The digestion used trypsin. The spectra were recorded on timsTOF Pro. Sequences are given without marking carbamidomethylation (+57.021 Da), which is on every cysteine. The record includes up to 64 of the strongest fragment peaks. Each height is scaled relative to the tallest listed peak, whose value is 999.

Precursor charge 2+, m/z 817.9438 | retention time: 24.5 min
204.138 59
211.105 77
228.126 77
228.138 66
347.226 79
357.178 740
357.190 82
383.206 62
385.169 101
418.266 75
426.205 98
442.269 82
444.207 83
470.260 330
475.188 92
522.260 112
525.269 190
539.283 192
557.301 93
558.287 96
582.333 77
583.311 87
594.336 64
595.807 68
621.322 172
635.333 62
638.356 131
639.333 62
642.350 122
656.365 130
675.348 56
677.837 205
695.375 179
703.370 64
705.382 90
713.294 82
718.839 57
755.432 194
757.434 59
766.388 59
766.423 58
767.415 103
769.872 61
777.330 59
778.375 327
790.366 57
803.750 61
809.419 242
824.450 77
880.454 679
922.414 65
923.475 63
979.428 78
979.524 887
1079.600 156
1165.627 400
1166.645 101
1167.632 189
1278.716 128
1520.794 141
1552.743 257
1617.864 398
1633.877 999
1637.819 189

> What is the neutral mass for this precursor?
1633.873 Da, calculated as (m/z − 1.00728) × 2.

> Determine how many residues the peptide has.
Its length is 15 residues.

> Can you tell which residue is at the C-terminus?
The residue is lysine (K).

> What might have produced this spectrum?
INELSVVNANYASLK
How sure: almost certain
Runners-up: none in contention

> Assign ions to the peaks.
- y3, 347.226
- y4, 418.266
- y6, 695.375
- y7, 766.423
- y8, 880.454
- y9, 979.524
- y11, 1165.627
- y11²⁺, 583.311
- y12, 1278.716
- b2, 228.138
- b3, 357.178
- b4, 470.260
- b5, 557.301
- b6, 656.365
- b7, 755.432
- b2-NH3, 211.105
- b5-H2O, 539.283
- b6-H2O, 638.356
- b6-NH3, 639.333
- b9-NH3, 923.475
- a4, 442.269
- parent-NH3²⁺, 809.419
- int NELS, 444.207